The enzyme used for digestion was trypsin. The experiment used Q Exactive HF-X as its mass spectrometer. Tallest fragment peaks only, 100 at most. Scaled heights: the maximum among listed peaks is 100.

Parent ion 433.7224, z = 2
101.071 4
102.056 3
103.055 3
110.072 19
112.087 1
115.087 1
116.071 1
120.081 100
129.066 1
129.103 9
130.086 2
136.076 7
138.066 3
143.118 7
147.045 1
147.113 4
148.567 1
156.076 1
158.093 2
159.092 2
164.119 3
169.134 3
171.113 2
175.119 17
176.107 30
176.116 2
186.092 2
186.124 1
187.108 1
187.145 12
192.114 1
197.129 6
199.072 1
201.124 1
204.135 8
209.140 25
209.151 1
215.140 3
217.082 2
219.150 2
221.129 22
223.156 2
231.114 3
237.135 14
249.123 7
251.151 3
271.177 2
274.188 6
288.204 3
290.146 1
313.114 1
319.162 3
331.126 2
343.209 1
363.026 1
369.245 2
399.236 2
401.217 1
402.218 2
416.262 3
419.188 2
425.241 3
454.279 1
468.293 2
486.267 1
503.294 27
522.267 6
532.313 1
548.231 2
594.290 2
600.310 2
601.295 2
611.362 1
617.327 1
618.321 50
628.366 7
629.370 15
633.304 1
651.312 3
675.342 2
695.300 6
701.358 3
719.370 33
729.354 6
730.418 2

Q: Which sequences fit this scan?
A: FTDSQLR, probability 99%

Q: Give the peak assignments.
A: 120.081 imm F | 618.321 y5 | 719.370 y6 | 503.294 y4 | 221.129 a2 | 175.119 y1 | 249.123 b2 | 101.071 imm Q | 701.358 y6-H2O | 231.114 b2-H2O | 416.262 y3 | 288.204 y2 | 217.082 int. TD | 271.177 y2-NH3 | 158.093 y1-NH3 | 399.236 y3-NH3 | 601.295 y5-NH3 | 600.310 y5-H2O | 331.126 int. DSQ | 486.267 y4-NH3 | 112.087 imm R-NH3 | 313.114 int. DSQ-H2O | 199.072 int. TD-H2O

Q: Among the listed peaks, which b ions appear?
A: b2.

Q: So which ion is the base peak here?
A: m/z 120.081, ion imm F, the immonium ion of phenylalanine.

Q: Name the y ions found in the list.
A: y1, y2, y3, y4, y5 and y6.

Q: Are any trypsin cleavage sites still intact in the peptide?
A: Missed cleavages: none.